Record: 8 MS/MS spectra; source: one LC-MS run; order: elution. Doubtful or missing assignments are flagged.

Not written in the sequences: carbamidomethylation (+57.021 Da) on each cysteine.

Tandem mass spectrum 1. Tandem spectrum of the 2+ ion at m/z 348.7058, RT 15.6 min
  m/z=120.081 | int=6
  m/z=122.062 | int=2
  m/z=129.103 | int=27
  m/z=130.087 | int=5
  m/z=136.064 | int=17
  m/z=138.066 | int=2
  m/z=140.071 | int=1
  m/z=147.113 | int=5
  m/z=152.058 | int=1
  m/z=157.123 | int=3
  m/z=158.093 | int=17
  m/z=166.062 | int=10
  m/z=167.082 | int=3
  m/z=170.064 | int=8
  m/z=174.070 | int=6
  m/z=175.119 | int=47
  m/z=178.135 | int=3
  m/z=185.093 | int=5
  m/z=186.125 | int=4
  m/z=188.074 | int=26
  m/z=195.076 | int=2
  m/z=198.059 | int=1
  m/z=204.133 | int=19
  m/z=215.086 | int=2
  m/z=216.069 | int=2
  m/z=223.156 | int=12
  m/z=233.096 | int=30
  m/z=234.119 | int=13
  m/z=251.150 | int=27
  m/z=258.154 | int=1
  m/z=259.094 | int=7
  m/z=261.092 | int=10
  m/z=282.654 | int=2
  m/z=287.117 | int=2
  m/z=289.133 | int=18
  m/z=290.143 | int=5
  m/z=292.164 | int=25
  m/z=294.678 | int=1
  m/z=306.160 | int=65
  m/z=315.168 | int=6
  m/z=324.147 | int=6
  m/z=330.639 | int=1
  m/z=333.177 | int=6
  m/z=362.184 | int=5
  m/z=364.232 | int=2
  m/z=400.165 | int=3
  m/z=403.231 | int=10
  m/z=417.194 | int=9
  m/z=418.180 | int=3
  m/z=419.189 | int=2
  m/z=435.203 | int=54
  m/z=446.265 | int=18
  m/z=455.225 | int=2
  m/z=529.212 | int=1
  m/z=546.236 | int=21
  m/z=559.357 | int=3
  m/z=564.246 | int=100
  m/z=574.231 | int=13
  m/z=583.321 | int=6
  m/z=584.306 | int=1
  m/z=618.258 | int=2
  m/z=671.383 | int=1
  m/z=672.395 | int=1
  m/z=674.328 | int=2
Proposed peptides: unidentified

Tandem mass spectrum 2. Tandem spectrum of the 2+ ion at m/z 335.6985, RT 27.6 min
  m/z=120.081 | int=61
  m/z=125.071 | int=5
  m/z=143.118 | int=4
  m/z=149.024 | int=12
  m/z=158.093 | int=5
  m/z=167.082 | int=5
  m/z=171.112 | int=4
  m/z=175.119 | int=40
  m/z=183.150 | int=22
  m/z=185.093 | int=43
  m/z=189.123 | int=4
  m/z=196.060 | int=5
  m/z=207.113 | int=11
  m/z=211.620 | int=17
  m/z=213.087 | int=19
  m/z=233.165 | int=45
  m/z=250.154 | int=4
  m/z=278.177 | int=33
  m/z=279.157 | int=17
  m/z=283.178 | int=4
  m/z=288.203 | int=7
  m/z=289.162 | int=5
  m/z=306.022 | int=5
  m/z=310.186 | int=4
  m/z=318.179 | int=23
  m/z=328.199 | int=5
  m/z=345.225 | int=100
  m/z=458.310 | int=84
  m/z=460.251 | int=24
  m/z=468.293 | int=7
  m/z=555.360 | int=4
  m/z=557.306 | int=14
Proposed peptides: {"LAAPGGGK": "30%"}
Fragment matches: 279.157 -> y7++; 318.179 -> y4; 557.306 -> y7

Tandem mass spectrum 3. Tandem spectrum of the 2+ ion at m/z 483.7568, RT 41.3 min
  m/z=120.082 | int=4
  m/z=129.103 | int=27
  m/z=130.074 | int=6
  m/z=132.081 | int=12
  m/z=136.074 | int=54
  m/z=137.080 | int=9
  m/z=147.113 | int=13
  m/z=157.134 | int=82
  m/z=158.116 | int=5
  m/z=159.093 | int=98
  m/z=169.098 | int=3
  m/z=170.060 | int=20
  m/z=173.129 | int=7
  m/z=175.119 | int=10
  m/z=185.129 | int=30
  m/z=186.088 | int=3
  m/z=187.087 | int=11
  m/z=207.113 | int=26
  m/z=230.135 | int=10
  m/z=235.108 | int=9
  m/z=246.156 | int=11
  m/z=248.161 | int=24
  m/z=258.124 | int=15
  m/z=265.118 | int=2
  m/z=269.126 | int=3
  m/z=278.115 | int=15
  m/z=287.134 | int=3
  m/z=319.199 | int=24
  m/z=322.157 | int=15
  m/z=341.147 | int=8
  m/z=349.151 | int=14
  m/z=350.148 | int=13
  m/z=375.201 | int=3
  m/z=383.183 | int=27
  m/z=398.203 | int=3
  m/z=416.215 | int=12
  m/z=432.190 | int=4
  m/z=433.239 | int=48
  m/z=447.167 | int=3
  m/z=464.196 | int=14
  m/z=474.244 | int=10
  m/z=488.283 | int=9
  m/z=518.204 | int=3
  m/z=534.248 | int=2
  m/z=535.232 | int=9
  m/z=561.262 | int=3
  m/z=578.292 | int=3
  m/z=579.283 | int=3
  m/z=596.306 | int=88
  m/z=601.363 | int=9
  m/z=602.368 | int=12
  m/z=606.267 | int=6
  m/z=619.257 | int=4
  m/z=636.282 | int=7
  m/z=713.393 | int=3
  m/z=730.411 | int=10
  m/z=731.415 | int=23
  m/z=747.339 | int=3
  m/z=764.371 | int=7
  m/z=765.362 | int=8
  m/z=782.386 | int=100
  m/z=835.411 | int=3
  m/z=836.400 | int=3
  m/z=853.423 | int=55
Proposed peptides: no confident match

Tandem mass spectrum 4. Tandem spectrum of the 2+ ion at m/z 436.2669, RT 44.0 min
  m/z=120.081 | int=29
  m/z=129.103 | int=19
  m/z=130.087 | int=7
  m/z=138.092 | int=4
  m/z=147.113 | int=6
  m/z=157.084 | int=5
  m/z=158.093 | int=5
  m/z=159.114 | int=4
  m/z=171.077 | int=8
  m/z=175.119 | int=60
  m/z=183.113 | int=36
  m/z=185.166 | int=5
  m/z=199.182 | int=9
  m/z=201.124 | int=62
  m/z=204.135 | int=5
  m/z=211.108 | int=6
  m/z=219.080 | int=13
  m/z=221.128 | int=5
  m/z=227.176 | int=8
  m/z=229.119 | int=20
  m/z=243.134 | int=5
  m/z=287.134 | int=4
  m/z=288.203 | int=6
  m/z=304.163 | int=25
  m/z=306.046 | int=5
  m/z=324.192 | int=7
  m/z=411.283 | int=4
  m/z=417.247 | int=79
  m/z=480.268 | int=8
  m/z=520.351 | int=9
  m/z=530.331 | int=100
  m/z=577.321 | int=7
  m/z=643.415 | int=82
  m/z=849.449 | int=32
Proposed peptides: {"EVILLER": "95%"}
Calculated monoisotopic mass: 870.5175 Da; Error: +2.0 ppm; Explained intensity: 69%; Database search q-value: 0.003; Source protein: Large ribosomal subunit protein bL9 (rplI, Q57ER5)
Fragment matches: 158.093 -> y1-NH3; 175.119 -> y1; 199.182 -> int IL-CO; 201.124 -> a2; 211.108 -> b2-H2O; 227.176 -> int IL; 229.119 -> b2; 243.134 -> int LE; 287.134 -> y2-NH3; 304.163 -> y2; 324.192 -> b3-H2O; 417.247 -> y3; 530.331 -> y4; 643.415 -> y5

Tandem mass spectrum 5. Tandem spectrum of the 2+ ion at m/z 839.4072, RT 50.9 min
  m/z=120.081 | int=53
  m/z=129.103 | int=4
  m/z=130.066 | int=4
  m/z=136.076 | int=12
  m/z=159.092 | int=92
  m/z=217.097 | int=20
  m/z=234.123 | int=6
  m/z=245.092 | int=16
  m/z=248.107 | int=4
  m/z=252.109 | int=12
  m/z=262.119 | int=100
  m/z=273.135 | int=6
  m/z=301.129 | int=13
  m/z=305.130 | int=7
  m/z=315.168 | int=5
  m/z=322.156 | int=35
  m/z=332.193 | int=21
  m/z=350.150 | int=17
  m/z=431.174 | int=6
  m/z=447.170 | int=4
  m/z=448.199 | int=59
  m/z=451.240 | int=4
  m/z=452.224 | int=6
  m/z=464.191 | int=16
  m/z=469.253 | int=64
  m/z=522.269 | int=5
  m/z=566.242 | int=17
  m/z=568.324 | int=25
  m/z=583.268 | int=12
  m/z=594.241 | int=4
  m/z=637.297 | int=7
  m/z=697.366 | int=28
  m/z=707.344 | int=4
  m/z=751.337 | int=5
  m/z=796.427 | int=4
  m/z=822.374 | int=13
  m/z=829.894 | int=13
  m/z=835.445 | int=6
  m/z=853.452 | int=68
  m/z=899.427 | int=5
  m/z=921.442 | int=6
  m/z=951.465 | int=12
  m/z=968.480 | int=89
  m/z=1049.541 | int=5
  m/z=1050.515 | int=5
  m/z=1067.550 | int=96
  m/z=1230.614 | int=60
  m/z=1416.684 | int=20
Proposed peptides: no reliable match

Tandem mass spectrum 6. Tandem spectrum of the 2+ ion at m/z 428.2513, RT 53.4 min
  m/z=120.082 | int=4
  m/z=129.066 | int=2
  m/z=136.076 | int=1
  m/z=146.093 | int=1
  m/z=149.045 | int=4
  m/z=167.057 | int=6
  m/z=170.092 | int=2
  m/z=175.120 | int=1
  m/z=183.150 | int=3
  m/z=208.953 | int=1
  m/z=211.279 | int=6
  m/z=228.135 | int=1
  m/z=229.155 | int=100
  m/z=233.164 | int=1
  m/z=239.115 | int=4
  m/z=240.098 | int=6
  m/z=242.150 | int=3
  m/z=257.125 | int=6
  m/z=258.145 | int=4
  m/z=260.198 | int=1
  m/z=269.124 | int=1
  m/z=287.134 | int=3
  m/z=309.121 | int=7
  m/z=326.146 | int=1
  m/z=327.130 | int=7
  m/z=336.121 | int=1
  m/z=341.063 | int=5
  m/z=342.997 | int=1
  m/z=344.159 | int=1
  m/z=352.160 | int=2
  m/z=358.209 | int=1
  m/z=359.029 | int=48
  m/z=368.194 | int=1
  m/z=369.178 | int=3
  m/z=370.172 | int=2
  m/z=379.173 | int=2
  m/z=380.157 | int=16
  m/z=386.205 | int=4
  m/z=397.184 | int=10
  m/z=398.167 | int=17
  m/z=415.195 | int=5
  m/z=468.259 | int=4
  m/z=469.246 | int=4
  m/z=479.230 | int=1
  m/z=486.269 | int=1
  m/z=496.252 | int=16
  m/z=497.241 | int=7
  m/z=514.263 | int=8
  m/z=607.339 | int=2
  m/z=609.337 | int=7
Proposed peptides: unidentified

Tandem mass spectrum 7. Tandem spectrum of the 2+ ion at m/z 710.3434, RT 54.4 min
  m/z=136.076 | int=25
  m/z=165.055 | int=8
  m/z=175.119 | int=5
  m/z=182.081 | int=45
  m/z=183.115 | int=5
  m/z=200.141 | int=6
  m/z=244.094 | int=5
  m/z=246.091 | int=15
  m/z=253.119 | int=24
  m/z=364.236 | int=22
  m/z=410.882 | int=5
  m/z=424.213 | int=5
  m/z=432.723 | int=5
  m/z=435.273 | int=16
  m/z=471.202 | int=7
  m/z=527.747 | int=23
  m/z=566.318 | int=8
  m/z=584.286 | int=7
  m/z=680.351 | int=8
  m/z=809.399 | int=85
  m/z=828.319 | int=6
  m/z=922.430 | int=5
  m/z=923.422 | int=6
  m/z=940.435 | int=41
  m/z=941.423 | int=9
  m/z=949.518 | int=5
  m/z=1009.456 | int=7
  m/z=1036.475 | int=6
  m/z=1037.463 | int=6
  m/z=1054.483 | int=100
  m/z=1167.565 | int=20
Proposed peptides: unassigned

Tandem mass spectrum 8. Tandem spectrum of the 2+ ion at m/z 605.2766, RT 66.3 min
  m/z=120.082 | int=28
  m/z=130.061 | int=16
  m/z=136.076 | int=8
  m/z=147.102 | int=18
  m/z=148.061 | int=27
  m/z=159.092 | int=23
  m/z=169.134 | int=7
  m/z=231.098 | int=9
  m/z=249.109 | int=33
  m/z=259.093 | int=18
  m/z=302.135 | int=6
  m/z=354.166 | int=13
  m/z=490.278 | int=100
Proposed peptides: {"EELAFNWATE": "85%"}
Calculated monoisotopic mass: 1208.5350 Da; Error: +3.0 ppm; Explained intensity: 51%; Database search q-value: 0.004; Source protein: DUF2218 domain-containing protein (BruAb1_1279, Q57CL8)
Fragment matches: 120.082 -> imm F; 148.061 -> y1; 159.092 -> imm W; 231.098 -> a2; 249.109 -> y2; 259.093 -> b2; 302.135 -> y3-H2O; 354.166 -> b3-H2O

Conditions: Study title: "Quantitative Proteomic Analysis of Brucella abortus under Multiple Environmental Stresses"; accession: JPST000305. The material is from Brucella abortus. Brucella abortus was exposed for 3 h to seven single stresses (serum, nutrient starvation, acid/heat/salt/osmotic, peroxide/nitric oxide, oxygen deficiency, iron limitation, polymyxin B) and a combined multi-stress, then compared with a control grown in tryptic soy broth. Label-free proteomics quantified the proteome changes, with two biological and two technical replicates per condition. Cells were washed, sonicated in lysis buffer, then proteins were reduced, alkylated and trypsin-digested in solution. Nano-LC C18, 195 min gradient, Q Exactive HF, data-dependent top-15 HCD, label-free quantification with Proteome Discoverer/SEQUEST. The sample: strain: 104-M; material: cells. The proteins were cleaved with trypsin.